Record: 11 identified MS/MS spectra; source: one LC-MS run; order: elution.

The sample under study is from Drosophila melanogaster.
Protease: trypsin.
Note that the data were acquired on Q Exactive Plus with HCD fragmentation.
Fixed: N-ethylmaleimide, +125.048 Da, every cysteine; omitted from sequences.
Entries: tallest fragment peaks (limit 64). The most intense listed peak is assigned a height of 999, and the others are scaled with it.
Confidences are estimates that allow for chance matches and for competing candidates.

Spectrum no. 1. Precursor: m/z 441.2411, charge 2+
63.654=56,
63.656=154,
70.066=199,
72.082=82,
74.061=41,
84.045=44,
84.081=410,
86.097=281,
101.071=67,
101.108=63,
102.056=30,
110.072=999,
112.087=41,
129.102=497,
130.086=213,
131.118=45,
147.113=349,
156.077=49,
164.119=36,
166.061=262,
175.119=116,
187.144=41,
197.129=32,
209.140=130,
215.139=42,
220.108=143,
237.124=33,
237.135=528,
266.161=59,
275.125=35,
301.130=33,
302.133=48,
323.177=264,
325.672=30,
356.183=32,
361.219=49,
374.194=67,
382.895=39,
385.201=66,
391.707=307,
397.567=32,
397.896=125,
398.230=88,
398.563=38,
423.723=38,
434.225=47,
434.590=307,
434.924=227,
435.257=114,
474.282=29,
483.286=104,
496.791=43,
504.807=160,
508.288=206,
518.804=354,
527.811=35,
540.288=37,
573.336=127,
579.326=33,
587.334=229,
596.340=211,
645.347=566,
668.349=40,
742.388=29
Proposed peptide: VHHFVSR
Chance of being right: 99%
Other possibilities: nothing close
Peak identities:
y1 175.119
y3 361.219
y4 508.288
y5 645.347
y5^2+ 323.177
y6^2+ 391.707
b2 237.135
b3 374.194
b3-H2O 356.183
a2 209.140
Imm-V 72.082
Imm-H 110.072
Imm-R-NH3 112.087

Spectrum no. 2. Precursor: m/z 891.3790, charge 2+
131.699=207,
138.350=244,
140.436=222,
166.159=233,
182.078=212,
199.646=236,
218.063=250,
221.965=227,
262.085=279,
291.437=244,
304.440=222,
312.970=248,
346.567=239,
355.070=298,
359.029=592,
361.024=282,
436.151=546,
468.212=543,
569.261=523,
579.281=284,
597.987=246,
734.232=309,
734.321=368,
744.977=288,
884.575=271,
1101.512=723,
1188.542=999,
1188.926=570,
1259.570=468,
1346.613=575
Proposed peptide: SSNM[Oxidation]SASSSSSLATSM[Oxidation]SK
Chance of being right: 90%
Other possibilities: nothing close
Peak identities:
y4 468.212
y5 569.261
y11 1101.512
y12 1188.542
y13 1259.570
y14 1346.613
b4 436.151

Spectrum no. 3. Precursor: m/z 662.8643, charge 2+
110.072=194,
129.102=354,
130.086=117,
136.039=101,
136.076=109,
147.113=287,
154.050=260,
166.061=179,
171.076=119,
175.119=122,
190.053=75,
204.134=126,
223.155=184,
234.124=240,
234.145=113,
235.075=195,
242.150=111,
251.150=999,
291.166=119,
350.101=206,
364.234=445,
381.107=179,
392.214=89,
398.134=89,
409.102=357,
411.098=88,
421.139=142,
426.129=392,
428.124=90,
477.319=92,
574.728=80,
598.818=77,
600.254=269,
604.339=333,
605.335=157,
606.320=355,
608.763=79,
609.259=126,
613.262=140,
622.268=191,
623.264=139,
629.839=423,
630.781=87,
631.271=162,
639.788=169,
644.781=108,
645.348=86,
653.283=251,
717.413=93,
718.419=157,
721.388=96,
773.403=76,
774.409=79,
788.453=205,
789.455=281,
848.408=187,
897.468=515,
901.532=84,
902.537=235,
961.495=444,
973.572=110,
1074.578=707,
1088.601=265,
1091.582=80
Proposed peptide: LHLIEDVRDSK
Chance of being right: 99%
Other possibilities: nothing close
Peak identities:
y1 147.113
y2 234.145
y5 604.339
y7 848.408
y8 961.495
y9 1074.578
y10^2+ 606.320
b2 251.150
b3 364.234
b4 477.319
b6 721.388
b9 1091.582
y1-H2O 129.102
y1-NH3 130.086
a2 223.155
Imm-H 110.072
Probable second peptide in the scan: SM[Oxidation]DALALAEKEK [z=2] - b2 235.075, b3 350.101, b4 421.139, y6 717.413, y7 788.453, y8 901.532

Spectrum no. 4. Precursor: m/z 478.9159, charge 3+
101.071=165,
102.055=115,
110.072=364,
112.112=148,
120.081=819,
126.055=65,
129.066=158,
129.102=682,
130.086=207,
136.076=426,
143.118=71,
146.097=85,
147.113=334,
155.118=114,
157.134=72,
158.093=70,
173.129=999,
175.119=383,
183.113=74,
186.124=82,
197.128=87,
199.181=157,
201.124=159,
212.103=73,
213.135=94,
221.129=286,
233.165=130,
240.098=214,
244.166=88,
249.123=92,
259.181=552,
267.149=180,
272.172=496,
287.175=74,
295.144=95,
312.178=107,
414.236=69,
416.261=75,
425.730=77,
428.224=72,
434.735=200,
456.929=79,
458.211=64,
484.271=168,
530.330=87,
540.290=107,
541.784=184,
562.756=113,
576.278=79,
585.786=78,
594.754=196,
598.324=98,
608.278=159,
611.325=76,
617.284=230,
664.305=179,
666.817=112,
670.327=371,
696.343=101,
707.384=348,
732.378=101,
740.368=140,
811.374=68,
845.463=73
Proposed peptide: [Gln->pyro-Glu]-QQLDVKEADLHR
Chance of being right: 99%
Other possibilities: nothing close
Peak identities:
y1 175.119
y2 312.178
y3^2+ 213.135
y4 540.290
y5 611.325
y6 740.368
y7^2+ 434.735
y8^2+ 484.271
y9^2+ 541.784
y10^2+ 598.324
b2 240.098
y1-NH3 158.093
y7-H2O^2+ 425.730
a2 212.103
Imm-Q 101.071
Imm-E 102.055
Imm-H 110.072

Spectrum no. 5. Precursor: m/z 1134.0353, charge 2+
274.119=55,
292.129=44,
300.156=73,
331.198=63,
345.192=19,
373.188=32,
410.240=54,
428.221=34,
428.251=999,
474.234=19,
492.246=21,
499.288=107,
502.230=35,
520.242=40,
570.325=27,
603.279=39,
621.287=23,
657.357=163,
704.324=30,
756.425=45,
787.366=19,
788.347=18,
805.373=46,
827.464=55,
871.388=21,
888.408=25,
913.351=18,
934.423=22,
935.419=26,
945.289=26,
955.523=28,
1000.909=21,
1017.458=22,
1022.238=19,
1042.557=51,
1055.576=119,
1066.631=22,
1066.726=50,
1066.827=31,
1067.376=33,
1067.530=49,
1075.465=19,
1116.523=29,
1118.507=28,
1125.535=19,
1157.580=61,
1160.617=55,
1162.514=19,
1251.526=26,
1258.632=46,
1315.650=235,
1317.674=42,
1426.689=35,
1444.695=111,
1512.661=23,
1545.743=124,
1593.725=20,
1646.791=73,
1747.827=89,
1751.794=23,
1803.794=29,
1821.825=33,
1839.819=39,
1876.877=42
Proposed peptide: GFSVETTTEGTDSQAVSAAPPSK
Chance of being right: 99%
Other possibilities: nothing close
Peak identities:
y3 331.198
y4 428.251
y5 499.288
y6 570.325
y7 657.357
y8 756.425
y9 827.464
y10 955.523
y11 1042.557
y12 1157.580
y13 1258.632
y14 1315.650
y15 1444.695
y16 1545.743
y17 1646.791
y18 1747.827
y19 1876.877
b3 292.129
b5 520.242
b6 621.287
b19 1839.819
y4-H2O 410.240
y15-H2O 1426.689
b3-H2O 274.119
b4-H2O 373.188
b5-H2O 502.230
b6-H2O 603.279
b7-H2O 704.324
b8-H2O 805.373
b9-H2O 934.423
b19-H2O 1821.825
a5 492.246
precursor-NH3^2+ 1125.535
b9-H2O iso1 935.419

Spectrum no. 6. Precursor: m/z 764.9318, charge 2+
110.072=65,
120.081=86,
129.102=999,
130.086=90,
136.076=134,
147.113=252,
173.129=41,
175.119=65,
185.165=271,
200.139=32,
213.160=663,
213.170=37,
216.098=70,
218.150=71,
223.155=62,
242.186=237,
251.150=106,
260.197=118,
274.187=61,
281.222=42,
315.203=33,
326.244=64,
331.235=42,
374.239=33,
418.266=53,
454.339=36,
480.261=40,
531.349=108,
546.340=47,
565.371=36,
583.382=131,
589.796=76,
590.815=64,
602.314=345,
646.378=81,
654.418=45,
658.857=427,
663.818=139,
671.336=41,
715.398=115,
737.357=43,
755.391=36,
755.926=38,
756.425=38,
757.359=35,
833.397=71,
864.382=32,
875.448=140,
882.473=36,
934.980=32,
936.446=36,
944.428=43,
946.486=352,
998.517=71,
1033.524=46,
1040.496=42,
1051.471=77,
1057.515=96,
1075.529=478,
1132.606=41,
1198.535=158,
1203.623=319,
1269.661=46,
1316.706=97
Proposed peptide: VLIKEANDDLSALK
Chance of being right: 99%
Other possibilities: nothing close
Peak identities:
y1 147.113
y2 260.197
y3 331.235
y4 418.266
y5 531.349
y6 646.378
y8 875.448
y9 946.486
y10 1075.529
y11 1203.623
y11^2+ 602.314
y12 1316.706
y12^2+ 658.857
y13^2+ 715.398
b2 213.160
b3 326.244
b4 454.339
b5 583.382
b6 654.418
b9 998.517
b12 1269.661
y1-H2O 129.102
y1-NH3 130.086
y2-H2O 242.186
y10-H2O 1057.515
b5-H2O 565.371
b11-H2O^2+ 590.815
a2 185.165
precursor-H2O^2+ 755.926
precursor-NH3^2+ 756.425
Probable second peptide in the scan: HIPVVTQGSNVQSLTQDDGVAK [z=3] - y2 218.150, b2 251.150, y4 374.239, b5 546.340, y8 833.397, y10 1033.524, b11 1132.606

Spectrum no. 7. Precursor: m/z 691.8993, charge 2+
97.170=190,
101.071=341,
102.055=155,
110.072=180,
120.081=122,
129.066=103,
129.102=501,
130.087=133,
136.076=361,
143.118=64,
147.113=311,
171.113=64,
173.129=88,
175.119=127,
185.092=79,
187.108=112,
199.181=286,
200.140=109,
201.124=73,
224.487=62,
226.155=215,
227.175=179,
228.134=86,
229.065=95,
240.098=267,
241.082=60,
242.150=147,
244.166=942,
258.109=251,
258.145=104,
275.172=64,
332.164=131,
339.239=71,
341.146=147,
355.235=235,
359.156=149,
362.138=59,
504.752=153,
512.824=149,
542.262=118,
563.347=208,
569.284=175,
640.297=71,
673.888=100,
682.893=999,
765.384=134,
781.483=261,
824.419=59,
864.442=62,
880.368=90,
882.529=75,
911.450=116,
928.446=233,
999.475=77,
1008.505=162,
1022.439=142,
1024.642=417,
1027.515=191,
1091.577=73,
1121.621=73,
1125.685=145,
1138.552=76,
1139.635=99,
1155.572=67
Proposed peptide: EQTPLKELSLPK
Chance of being right: 90%
Other possibilities: nothing close
Peak identities:
y1 147.113
y2 244.166
y9 1024.642
y9^2+ 512.824
y10 1125.685
y10^2+ 563.347
b2 258.109
b3 359.156
b10 1139.635
y1-H2O 129.102
y1-NH3 130.087
y2-H2O 226.155
y3-H2O 339.239
b2-H2O 240.098
b2-NH3 241.082
b3-H2O 341.146
b10-H2O 1121.621
a1 102.055
precursor-H2O^2+ 682.893
int(LS-CO) 173.129
int(LS) 201.124
int(KE) 258.145
Imm-Q 101.071

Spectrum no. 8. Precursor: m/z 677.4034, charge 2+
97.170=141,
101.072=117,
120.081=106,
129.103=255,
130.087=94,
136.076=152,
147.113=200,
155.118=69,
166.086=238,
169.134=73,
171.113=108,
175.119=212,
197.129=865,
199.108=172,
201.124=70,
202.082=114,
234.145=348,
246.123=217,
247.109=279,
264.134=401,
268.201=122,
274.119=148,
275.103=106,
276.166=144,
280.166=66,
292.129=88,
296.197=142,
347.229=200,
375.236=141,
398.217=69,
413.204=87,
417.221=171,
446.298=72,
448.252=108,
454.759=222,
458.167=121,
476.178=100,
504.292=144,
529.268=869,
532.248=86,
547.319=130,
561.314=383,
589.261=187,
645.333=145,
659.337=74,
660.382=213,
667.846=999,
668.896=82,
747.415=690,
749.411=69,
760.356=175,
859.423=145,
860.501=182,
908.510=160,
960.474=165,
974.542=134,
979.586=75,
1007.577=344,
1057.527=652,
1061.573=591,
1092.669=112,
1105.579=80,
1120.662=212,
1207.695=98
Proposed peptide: NWRPQILVLSK
Chance of being right: 99%
Other possibilities: nothing close
Peak identities:
y1 147.113
y2 234.145
y3 347.229
y4 446.298
b6^2+ 398.217
b7 908.510
b7^2+ 454.759
b8 1007.577
b8^2+ 504.292
b9 1120.662
b10 1207.695
y1-H2O 129.103
y1-NH3 130.087
a8 979.586
a9 1092.669
precursor-NH3^2+ 668.896
Imm-Q 101.072
Probable second peptide in the scan: QYSNLSVWVTR [z=2] - y1 175.119, y2 276.166, b2 292.129, y3 375.236, y4 561.314, y5 660.382, y6 747.415, y7 860.501, y8 974.542, y9 1061.573

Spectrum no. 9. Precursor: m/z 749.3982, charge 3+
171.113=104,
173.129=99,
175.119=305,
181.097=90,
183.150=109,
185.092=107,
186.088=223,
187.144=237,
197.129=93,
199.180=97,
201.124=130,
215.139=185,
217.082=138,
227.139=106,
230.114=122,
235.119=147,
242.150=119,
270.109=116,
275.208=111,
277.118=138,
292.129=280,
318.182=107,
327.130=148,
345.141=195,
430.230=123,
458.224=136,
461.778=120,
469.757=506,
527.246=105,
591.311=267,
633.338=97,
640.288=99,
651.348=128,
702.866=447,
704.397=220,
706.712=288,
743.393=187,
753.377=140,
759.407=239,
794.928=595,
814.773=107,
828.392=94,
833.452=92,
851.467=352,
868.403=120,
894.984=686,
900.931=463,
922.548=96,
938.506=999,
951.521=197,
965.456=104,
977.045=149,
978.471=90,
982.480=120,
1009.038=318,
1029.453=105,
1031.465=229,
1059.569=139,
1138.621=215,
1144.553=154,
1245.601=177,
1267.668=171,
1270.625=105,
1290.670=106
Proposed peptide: GATDLSIALHESIPHLSSLER
Chance of being right: 99%
Other possibilities: nothing close
Peak identities:
y1 175.119
y5 591.311
y6 704.397
y8 938.506
y8^2+ 469.757
y10 1138.621
y11 1267.668
y12^2+ 702.866
y13^2+ 759.407
y14^2+ 794.928
y15^2+ 851.467
y16^2+ 894.984
y17^2+ 951.521
y18^2+ 1009.038
y19^2+ 1059.569
y19^3+ 706.712
b3 230.114
b4 345.141
b5 458.224
b4-H2O 327.130
b6-H2O 527.246
b13-H2O 1290.670
a5 430.230
precursor-H2O^3+ 743.393
int(LS-CO) 173.129
int(LS) 201.124
int(TD) 217.082
int(PH) 235.119

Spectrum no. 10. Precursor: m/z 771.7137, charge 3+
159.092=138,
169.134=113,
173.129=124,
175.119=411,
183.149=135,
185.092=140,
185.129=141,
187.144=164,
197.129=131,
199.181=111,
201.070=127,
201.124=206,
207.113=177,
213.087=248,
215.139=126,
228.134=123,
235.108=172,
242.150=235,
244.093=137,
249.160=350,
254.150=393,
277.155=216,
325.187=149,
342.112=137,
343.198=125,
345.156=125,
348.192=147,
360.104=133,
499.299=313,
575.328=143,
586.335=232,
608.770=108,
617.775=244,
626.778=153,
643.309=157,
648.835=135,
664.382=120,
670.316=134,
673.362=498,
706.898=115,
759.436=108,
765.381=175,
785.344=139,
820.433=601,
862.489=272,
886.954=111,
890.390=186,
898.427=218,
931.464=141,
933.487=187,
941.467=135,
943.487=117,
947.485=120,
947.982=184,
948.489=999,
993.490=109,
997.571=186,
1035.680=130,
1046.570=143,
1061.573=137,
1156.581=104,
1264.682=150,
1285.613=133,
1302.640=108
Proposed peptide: QTM[Oxidation]PSTEVFNTIQFSSPLNR
Chance of being right: 90%
Other possibilities: nothing close
Peak identities:
y1 175.119
y4 499.299
y5 586.335
y6 673.362
y7 820.433
y8 948.489
y9 1061.573
b8 890.390
y8-NH3 931.464
b2-NH3 213.087
int(PLN) 325.187
int(TIQ) 343.198

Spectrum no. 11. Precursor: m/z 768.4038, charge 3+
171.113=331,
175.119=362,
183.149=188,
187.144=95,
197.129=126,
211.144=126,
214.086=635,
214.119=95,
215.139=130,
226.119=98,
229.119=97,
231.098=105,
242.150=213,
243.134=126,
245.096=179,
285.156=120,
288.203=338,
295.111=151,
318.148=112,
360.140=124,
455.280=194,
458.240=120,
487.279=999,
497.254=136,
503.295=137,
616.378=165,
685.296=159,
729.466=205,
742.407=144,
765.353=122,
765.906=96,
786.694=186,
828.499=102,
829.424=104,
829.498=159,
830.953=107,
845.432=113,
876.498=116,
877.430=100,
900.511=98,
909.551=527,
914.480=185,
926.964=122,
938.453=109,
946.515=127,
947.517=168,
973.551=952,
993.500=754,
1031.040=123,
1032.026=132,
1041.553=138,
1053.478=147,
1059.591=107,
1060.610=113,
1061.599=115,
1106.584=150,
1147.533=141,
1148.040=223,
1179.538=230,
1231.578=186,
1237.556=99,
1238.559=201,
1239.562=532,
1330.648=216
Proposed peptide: GLASFAVCKDNVPM[Oxidation]ILNTIR
Chance of being right: 99%
Other possibilities: nothing close
Peak identities:
y1 175.119
y2 288.203
y4 503.295
y5 616.378
y6 729.466
y7 876.498
y8 973.551
y8^2+ 487.279
y13^2+ 829.424
y15^2+ 914.480
b2 171.113
b3 242.150
b11 1231.578
b12 1330.648
y8-CH4SO 909.551
y8-CH4SO^2+ 455.280
b5-H2O 458.240